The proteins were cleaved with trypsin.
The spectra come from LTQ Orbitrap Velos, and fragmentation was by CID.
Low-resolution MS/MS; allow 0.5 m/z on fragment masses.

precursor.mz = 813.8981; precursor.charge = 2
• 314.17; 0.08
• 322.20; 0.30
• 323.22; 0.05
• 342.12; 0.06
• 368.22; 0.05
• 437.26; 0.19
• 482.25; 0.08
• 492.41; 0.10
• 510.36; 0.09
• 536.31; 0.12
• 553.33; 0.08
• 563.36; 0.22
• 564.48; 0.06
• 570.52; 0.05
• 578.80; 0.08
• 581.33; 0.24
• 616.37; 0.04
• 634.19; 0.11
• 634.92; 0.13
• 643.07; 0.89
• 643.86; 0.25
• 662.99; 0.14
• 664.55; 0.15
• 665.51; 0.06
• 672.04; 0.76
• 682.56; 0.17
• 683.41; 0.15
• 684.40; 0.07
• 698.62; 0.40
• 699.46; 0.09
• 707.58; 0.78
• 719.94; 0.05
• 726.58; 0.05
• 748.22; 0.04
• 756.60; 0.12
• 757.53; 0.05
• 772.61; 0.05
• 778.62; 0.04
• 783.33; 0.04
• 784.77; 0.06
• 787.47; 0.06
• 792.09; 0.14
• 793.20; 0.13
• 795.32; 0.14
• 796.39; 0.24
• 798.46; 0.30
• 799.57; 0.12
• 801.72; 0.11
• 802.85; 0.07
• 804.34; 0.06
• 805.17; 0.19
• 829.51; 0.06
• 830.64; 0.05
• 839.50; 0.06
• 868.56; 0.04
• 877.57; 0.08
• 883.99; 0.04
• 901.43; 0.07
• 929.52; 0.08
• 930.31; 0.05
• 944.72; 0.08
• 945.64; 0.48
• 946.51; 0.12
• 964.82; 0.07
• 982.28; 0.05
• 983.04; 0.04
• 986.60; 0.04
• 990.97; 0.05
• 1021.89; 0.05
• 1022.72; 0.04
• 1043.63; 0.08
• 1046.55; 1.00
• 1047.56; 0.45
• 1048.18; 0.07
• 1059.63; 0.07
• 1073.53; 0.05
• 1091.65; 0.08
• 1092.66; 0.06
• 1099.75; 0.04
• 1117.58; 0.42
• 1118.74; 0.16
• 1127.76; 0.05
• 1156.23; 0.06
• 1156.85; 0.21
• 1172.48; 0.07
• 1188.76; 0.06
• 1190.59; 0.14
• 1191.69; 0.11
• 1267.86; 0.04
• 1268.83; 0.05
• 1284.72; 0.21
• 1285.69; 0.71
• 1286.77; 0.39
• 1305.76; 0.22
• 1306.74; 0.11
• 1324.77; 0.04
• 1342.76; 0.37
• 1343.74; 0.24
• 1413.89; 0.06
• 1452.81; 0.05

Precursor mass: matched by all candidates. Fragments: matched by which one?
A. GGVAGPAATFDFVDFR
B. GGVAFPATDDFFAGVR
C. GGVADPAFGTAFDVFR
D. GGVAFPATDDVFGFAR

A, namely GGVAGPAATFDFVDFR.

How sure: 99%
Peaks accounted for: a5 = 314.17; y2 = 322.20; y3 = 437.26; a7 = 482.25; b7-H2O = 492.41; b7 = 510.36; y4 = 536.31; a8 = 553.33; b8-H2O = 563.36; b8-H2O isotope = 564.48; b8 = 581.33; y12-H2O++ = 662.99; y12++ = 672.04; b9 = 682.56; y5 = 683.41; y5 isotope = 684.40; y13-H2O++ = 698.62; y13++ = 707.58; y6 = 798.46; y6 isotope = 799.57; prec-H2O++ = 805.17; b10 = 829.51; y7 = 945.64; y7 isotope = 946.51; y8 = 1046.55; y8 isotope = 1047.56; b12-H2O = 1073.53; b12 = 1091.65; b12 isotope = 1092.66; y9 = 1117.58; y9 isotope = 1118.74; y10 = 1188.76; b13 = 1190.59; b13 isotope = 1191.69; y11 = 1285.69; y11 isotope = 1286.77; b14 = 1305.76; b14 isotope = 1306.74; y12-H2O = 1324.77; y12 = 1342.76; y12 isotope = 1343.74; y13 = 1413.89; b15 = 1452.81